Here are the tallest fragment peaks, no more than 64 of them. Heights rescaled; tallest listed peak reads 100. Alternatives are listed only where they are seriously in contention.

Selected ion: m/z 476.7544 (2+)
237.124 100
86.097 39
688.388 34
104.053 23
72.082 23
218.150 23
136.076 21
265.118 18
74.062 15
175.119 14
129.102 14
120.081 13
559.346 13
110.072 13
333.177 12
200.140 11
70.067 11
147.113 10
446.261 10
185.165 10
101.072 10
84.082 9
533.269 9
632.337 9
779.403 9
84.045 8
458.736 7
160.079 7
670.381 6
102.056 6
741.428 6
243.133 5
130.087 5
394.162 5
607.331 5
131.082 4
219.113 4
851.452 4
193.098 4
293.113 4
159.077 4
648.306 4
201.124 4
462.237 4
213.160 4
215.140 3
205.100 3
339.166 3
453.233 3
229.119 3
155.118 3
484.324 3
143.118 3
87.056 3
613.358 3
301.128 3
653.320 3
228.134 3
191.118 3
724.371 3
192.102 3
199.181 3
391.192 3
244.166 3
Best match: TYEIIDAK
P(correct): 99%
PTMs: none
Molecular formula: C43H69N9O15
Calculated monoisotopic mass: 951.4913 Da
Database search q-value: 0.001
Precursor neutral mass: 951.494 Da
Peptide ends: one end was not made by the enzyme
Residues whose order the peaks leave open: none
Assigned peaks:
237.124 100 [a2]
86.097 39 [imm(L/I)]
688.388 34 [y6]
104.053 23 [n/a]
72.082 23 [n/a]
218.150 23 [y2]
136.076 21 [imm(Y)]
265.118 18 [b2]
74.062 15 [n/a]
175.119 14 [n/a]
129.102 14 [y1-H2O]
120.081 13 [n/a]
559.346 13 [y5]
110.072 13 [n/a]
333.177 12 [y3]
200.140 11 [y2-H2O]
70.067 11 [n/a]
147.113 10 [y1]
446.261 10 [y4]
185.165 10 [n/a]
101.072 10 [n/a]
84.082 9 [imm(K-NH3)]
533.269 9 [n/a]
632.337 9 [n/a]
779.403 9 [n/a]
84.045 8 [imm(E-H2O)]
458.736 7 [n/a]
160.079 7 [n/a]
670.381 6 [y6-H2O]
102.056 6 [imm(E)]
741.428 6 [n/a]
243.133 5 [int EI]
130.087 5 [y1-NH3]
394.162 5 [b3]
607.331 5 [n/a]
131.082 4 [n/a]
219.113 4 [n/a]
851.452 4 [y7]
193.098 4 [n/a]
293.113 4 [int YE]
159.077 4 [n/a]
648.306 4 [n/a]
201.124 4 [y2-NH3]
462.237 4 [n/a]
213.160 4 [n/a]
215.140 3 [int EI-CO]
205.100 3 [n/a]
339.166 3 [n/a]
453.233 3 [n/a]
229.119 3 [int ID]
155.118 3 [n/a]
484.324 3 [n/a]
143.118 3 [n/a]
87.056 3 [n/a]
613.358 3 [n/a]
301.128 3 [n/a]
653.320 3 [n/a]
228.134 3 [n/a]
191.118 3 [n/a]
724.371 3 [n/a]
192.102 3 [n/a]
199.181 3 [n/a]
391.192 3 [n/a]
244.166 3 [n/a]

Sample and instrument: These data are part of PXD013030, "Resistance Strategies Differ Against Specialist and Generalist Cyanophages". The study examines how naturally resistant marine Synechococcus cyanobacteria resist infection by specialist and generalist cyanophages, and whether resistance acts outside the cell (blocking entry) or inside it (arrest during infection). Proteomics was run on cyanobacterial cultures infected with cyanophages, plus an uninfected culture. Digestion was done with trypsin. These are HCD spectra acquired on Q Exactive.